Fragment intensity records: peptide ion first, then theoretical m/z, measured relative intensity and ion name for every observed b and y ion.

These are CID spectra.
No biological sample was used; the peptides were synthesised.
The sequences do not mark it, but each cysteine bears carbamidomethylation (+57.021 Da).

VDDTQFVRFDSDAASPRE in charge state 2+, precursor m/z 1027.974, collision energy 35
304.162 1 y2
330.130 1 b3
401.214 3 y3
431.177 1 b4
474.207 1 y9^2
488.246 3 y4
554.775 1 b9^2
559.236 2 b5
559.283 2 y5
612.288 2 b10^2
625.792 1 y11^2
630.321 63 y6
675.326 1 y12^2
706.304 1 b6
713.318 2 b12^2
745.348 2 y7
748.836 3 b13^2
748.860 3 y13^2
784.355 1 b14^2
805.373 2 b7
812.889 2 y14^2
827.871 1 b15^2
832.380 44 y8
863.413 100 y15^2
876.397 3 b16^2
920.927 100 y16^2
947.406 5 y9
954.448 20 b17^2
961.474 4 b8
978.440 3 y17^2
1094.475 7 y10
1108.542 3 b9
1223.569 41 b10
1250.576 1 y11
1310.601 2 b11
1349.644 1 y12
1425.628 57 b12
1496.665 2 b13
1496.713 2 y13
1567.702 4 b14
1624.771 1 y14
1654.734 3 b15
1751.787 1 b16

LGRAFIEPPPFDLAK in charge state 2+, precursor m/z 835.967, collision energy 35
327.214 2 b3
331.234 6 y3
394.221 1 y7^2
394.227 1 b7^2
398.251 1 b4
442.747 1 y8^2
442.753 1 b8^2
446.261 2 y4
491.279 2 b9^2
507.269 1 y9^2
539.806 2 b10^2
545.319 3 b5
563.811 1 y10^2
593.329 1 y5
613.340 2 b11^2
637.345 1 y11^2
658.404 12 b6
670.854 7 b12^2
690.382 5 y6
727.396 11 b13^2
750.914 2 y13^2
762.914 18 b14^2
779.425 3 y14^2
787.435 100 y7
787.446 100 b7
884.488 65 y8
884.499 65 b8
981.552 3 b9
1013.530 4 y9
1078.604 1 b10
1126.614 2 y10
1225.673 4 b11
1273.683 1 y11
1340.700 17 b12
1344.720 3 y12
1453.784 7 b13
1524.821 8 b14

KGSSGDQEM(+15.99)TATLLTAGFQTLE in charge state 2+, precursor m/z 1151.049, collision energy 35
360.188 3 b4
362.192 2 y3
417.209 2 b5
490.251 7 y4
532.236 6 b6
605.256 3 b12^2
637.319 6 y5
660.295 8 b7
694.341 10 y6
718.340 4 b14^2
765.378 13 y7
768.864 6 b15^2
789.337 10 b8
804.383 7 b16^2
866.425 31 y8
906.428 20 b18^2
936.373 23 b9
970.457 18 b19^2
979.509 36 y9
1020.981 53 b20^2
1037.420 18 b10
1077.523 100 b21^2
1092.594 20 y10
1108.458 47 b11
1193.641 11 y11
1209.505 20 b12
1264.678 5 y12
1322.589 44 b13
1365.726 26 y13
1435.673 68 b14
1512.761 5 y14
1536.721 33 b15
1607.758 41 b16
1641.804 5 y15
1664.780 8 b17
1769.863 5 y16
1811.848 13 b18
1939.907 3 b19
1941.911 4 y18

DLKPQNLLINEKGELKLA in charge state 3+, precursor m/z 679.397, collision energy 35
203.139 2 y2
222.663 1 y4^2
229.118 2 b2
287.184 1 y5^2
331.234 3 y3
357.213 3 b3
379.742 2 y7^2
405.229 3 b7^2
444.263 4 y8^2
444.318 4 y4
454.266 2 b4
501.285 3 y9^2
518.313 3 b9^2
557.827 5 y10^2
573.361 4 y5
575.335 3 b10^2
582.325 5 b5
614.369 6 y11^2
630.382 9 y6
639.856 12 b11^2
670.911 19 y12^2
696.367 4 b6
727.932 3 y13^2
732.414 1 b13^2
758.477 5 y7
791.962 3 y14^2
796.936 20 b14^2
809.452 8 b7
840.488 100 y15^2
853.478 8 b15^2
887.520 3 y8
904.536 15 y16^2
917.525 36 b16^2
922.536 8 b8
1001.563 7 y9
1035.620 5 b9
1114.647 4 y10
1149.663 1 b10
1227.731 2 y11
1278.705 2 b11
1454.858 1 y13
1463.822 1 b13

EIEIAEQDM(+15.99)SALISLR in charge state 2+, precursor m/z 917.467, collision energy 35
288.203 5 y2
372.177 8 b3
375.235 100 y3
453.758 1 y8^2
485.261 6 b4
488.319 42 y4
511.271 2 y9^2
556.298 8 b5
575.300 1 y10^2
601.403 35 y5
639.822 1 y11^2
672.440 13 y6
675.340 3 y12^2
685.340 10 b6
731.882 12 y13^2
759.472 19 y7
796.403 15 y14^2
813.399 8 b7
852.945 1 y15^2
906.508 13 y8
928.426 2 b8
1021.535 35 y9
1075.461 8 b9
1149.593 39 y10
1162.493 6 b10
1233.530 14 b11
1278.636 47 y11
1346.614 28 b12
1349.673 46 y12
1459.698 74 b13
1462.757 6 y13
1546.730 6 b14
1591.800 1 y14
1659.815 4 b15

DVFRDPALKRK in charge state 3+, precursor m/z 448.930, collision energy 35
147.113 1 y1
215.103 1 b2
216.158 1 y3^2
272.700 1 y4^2
303.214 1 y2
308.219 1 y5^2
317.153 1 b5^2
356.745 100 y6^2
362.171 1 b3
365.680 1 b6^2
401.198 1 b7^2
414.259 1 y7^2
431.309 1 y3
457.740 1 b8^2
492.309 1 y8^2
518.272 1 b4
521.788 1 b9^2
544.393 3 y4
565.843 4 y9^2
599.838 2 b10^2
615.378 1 y10^2
615.430 1 y5
633.299 40 b5
712.483 1 y6
730.352 1 b6
801.389 1 b7
827.510 1 y7
914.473 1 b8
983.611 1 y8
1042.568 1 b9

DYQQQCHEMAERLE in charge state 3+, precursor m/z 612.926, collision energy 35
209.126 1 y3^2
261.145 7 y2
279.098 13 b2
309.166 1 y5^2
407.156 10 b3
417.246 4 y3
439.208 1 y7^2
480.685 2 b7^2
507.737 18 y8^2
535.215 8 b4
545.206 9 b8^2
546.288 16 y4
587.753 54 y9^2
617.325 12 y5
646.245 9 b10^2
651.782 40 y10^2
663.273 10 b5
710.766 2 b11^2
715.811 83 y11^2
748.366 45 y6
779.840 100 y12^2
788.817 6 b12^2
823.304 6 b6
845.359 15 b13^2
861.372 2 y13^2
877.408 3 y7
960.363 1 b7
1014.467 1 y8
1089.405 1 b8
1174.498 1 y9
1220.446 1 b9
1291.483 1 b10
1302.557 1 y10
1420.526 1 b11

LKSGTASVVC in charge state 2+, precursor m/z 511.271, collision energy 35
179.048 38 y1
242.186 5 b2
244.147 1 b5^2
278.117 24 y2
279.666 1 b6^2
323.182 1 b7^2
329.218 2 b3
372.716 1 b8^2
377.185 3 y3
386.240 1 b4
422.250 4 b9^2
464.217 7 y4
487.287 6 b5
535.254 3 y5
558.325 15 b6
636.302 2 y6
645.357 8 b7
693.324 1 y7
744.425 40 b8
780.356 12 y8
843.493 100 b9
908.451 1 y9